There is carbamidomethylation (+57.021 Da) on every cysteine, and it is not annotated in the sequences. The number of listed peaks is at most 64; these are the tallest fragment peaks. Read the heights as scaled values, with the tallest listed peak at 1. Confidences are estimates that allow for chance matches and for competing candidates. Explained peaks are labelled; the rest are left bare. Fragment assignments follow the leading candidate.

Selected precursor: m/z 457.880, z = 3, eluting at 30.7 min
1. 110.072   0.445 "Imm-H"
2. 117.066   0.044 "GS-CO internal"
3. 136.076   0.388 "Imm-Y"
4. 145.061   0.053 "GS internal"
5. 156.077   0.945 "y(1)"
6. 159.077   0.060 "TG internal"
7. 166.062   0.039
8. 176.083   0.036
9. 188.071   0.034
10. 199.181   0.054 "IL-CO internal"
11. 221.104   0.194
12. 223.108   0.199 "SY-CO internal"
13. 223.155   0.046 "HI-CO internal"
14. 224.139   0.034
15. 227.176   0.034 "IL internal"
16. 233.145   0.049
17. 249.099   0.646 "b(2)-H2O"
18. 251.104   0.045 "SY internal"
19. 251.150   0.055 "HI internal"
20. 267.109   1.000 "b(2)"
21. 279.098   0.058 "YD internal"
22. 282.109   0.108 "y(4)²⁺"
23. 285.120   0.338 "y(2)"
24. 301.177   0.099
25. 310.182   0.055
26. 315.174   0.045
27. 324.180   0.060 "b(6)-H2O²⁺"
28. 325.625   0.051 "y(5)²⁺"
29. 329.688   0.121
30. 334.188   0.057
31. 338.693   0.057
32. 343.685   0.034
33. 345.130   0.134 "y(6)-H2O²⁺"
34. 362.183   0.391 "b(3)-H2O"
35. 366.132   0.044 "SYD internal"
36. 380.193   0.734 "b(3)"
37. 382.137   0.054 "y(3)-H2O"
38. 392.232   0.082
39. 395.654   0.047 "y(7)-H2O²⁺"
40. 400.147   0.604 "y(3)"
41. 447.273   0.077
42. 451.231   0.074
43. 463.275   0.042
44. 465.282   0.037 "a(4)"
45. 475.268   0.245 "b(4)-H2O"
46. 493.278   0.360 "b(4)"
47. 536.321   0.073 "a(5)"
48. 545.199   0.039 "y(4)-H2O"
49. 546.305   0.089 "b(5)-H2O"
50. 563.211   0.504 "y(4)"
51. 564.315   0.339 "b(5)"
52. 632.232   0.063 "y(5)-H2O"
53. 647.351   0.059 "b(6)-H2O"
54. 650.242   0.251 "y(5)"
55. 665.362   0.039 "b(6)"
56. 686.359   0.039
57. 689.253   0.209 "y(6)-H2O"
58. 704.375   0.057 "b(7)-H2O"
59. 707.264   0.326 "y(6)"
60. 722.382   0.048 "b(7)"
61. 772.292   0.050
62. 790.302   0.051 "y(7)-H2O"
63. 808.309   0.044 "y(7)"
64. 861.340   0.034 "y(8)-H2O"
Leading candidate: EHILATGSYDEH
How sure: secure, 99%
Elemental formula: C59H86N16O22
Calculated mass: 1370.6103 Da
Protein's organism: Homo sapiens
Neutral mass: 1370.618 Da
Order not shown by the fragments: E1-H2

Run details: Origin (species): Homo sapiens. Fragmented by HCD.